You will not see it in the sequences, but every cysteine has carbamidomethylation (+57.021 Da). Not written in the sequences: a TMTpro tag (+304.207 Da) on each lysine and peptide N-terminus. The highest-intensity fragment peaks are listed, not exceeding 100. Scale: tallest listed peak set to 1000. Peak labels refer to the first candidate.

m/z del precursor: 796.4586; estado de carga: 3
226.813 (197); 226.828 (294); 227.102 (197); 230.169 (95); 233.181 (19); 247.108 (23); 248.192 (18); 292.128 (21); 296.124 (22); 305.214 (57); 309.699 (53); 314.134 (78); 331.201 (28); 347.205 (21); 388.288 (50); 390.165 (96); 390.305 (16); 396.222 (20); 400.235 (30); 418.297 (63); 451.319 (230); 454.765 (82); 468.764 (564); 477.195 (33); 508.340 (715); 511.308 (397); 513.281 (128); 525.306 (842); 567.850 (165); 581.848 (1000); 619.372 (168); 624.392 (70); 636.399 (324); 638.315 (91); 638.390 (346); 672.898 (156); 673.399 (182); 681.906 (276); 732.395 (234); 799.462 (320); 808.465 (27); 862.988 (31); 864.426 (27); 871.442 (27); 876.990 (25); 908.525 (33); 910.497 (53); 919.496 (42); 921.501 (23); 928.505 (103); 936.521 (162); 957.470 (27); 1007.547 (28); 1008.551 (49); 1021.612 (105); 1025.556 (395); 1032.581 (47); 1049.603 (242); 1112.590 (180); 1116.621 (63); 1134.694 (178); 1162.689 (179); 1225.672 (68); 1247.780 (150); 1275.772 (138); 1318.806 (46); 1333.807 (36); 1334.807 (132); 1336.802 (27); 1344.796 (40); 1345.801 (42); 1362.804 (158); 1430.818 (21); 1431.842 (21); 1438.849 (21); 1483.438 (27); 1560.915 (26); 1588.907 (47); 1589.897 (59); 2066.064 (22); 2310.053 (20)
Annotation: 227.102 (PE internal); 292.128 (YQ internal); 296.124 (SPE-H2O internal); 305.214 (intact tag); 314.134 (SPE internal); 331.201 (b3^2); 390.165 (PEY internal); 396.222 (b4-NH3^2); 400.235 (y4^2); 451.319 (y1); 468.764 (b5^2); 477.195 (SPEY internal); 508.340 (y2); 513.281 (y6^2); 525.306 (b6^2); 581.848 (b7^2); 619.372 (y3-NH3); 636.399 (y3); 638.390 (b8^2); 672.898 (b9-H2O^2); 673.399 (b9-NH3^2); 681.906 (b9^2); 799.462 (y4); 808.465 (b4); 908.525 (a5); 910.497 (y5-H2O); 919.496 (b5-NH3); 928.505 (y5); 936.521 (b5); 1007.547 (y6-H2O); 1021.612 (a6); 1025.556 (y6); 1032.581 (b6-NH3); 1049.603 (b6); 1112.590 (y7); 1134.694 (a7); 1162.689 (b7); 1225.672 (y8); 1247.780 (a8); 1275.772 (b8); 1334.807 (a9); 1344.796 (b9-H2O); 1345.801 (b9-H2O+i); 1362.804 (b9); 1588.907 (b11)
Best hit: RAEFQIIISPEYQGK
Reliability: almost certain
Formula: C97[13C]14H177N23[15N]4O30
Monoisotopic mass: 2386.3506 Da
Mass error: +1.4 ppm
Share of listed intensity explained: 77%
Observed mass: 2386.354 Da

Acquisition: Proteolysis: trypsin. Instrument used: Orbitrap Fusion Lumos.